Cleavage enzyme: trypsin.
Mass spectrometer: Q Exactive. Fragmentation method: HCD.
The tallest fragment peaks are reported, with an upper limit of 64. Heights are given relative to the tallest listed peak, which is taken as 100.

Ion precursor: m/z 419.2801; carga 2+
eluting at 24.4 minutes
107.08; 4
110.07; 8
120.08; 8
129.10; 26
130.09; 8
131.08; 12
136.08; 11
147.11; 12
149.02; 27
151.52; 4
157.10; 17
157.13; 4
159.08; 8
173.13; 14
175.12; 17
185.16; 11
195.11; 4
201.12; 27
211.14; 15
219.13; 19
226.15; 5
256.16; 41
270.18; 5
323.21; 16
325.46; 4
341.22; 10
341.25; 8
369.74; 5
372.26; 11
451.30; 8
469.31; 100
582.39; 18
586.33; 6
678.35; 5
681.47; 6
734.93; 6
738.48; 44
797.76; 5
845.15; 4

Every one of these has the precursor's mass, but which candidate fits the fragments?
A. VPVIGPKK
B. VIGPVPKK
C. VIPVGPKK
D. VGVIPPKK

Answer: D, VGVIPPKK. Number of matched b and y ions: 4 for A, 5 for B, 4 for C and 9 for D.

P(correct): 0.99
Interpreted peaks:
147.11 y1
372.26 y3
469.31 y4
582.39 y5
681.47 y6
738.48 y7
369.74 y7++
157.10 b2
256.16 b3
130.09 y1-NH3
129.10 a2
195.11 internal PP
211.14 internal IP
226.15 internal PK
270.18 internal GVI
323.21 internal PPK